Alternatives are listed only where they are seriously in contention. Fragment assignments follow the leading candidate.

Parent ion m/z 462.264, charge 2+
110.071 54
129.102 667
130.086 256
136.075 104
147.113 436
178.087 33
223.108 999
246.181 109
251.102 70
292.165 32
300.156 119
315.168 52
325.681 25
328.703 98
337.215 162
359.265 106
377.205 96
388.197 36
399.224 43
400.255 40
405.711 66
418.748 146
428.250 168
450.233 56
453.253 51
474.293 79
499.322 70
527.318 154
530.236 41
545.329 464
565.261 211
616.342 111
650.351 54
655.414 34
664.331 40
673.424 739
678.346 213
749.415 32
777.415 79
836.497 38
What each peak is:
mz,ion
129.10,y1-H2O
130.09,y1-NH3
136.08,Imm-Y
147.11,y1
223.11,a2
246.18,y2
251.10,b2
292.17,int YK
300.16,int ADI
315.17,int KAD
328.70,y6-NH3^2+
337.22,y6^2+
359.27,y3
399.22,int ADIV
418.75,y7^2+
428.25,int KADI
450.23,b4
474.29,y4
527.32,y5-H2O
545.33,y5
565.26,b5
650.35,a6
655.41,y6-H2O
673.42,y6
678.35,b6
749.42,a7
777.42,b7
Proposed sequence: SYKADIVK 99%
Chemical formula: C42H70N10O13
Calculated mass: 922.5124 Da
Share of listed intensity explained: 89%
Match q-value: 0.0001
Source protein: 3-dehydroquinate dehydratase (Amuc_1495, B2UL44)
Protein positions: 148-155
Protein's organism: Akkermansia muciniphila
Observed mass: 922.513 Da
Order not fixed by the main ion series: none

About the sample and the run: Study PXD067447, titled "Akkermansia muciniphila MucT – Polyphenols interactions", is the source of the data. Organism: Akkermansia muciniphila ATCC BAA-835. Recorded for this sample: strain: MucT (ATCC BAA-835); material: cells; medium: basal medium; treatment: vehicle control; time: 12 h. Protease used: trypsin. Measured on Orbitrap Exploris 480 (HCD).